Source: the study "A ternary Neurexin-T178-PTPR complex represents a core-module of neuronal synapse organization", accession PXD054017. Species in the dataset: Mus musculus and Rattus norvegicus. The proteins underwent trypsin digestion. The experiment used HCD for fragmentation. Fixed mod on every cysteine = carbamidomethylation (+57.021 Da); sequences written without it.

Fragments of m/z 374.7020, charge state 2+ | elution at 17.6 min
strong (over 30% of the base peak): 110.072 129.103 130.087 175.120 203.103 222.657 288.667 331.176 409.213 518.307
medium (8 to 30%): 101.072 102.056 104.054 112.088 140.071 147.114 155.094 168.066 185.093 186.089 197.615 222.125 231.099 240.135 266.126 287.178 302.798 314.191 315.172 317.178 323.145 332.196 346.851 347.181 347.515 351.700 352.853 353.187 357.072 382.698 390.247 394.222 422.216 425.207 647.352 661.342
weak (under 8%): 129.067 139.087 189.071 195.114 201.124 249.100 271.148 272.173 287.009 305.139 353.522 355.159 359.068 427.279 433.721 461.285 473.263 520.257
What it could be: {"TEGGRTK": "medium, 75%"}
Measured neutral mass: 747.389 Da
Labelled peaks: 129.103 is y1-H2O, 518.307 is y5, 203.103 is a2, 130.087 is y1-NH3, 147.114 is y1, 315.172 is y6-H2O(2+), 231.099 is b2, 102.056 is imm(E), 647.352 is y6, 112.088 is imm(R-NH3), 461.285 is y4